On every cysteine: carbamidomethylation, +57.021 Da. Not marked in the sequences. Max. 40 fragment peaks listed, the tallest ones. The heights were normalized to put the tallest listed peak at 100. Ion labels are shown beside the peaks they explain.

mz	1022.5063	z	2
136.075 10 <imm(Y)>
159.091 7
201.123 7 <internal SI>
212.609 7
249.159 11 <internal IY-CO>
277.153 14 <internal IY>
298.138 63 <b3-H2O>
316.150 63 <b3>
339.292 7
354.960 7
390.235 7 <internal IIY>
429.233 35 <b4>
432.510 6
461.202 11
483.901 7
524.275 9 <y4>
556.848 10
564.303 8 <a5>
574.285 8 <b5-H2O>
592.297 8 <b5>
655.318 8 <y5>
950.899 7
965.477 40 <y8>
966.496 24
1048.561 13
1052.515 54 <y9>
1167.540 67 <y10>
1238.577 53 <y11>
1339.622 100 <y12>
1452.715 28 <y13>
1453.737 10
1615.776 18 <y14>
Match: DSIIYLTADSPNVMTTFR (confidence 99%)
Elemental formula: C90H142N22O30S | Precursor error: -0.1 ppm | Intensity explained: 84% | Bond coverage: 10 of 17

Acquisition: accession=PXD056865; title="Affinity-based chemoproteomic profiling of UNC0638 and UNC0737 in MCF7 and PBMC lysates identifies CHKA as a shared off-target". The sample was sourced from Homo sapiens. Lysates competed with 20 µM compound or DMSO, enriched on UNC0965 streptavidin beads, eluted, reduced, alkylated, precipitated, trypsin digested, SPE desalted; nano-UPLC EASY-spray C18, 60 min gradient, Q Exactive DDA top15 HCD, label-free quantification. The sample: strain: peripheral blood mononuclear cells; material: whole cell lysate; extract: affinity pull-down on immobilised UNC0965 (biotinylated UNC0638). Proteolytic enzyme: trypsin. Spectra from Q Exactive. Processing: isotope clusters collapsed and converted to charge 1; other peaks left as measured.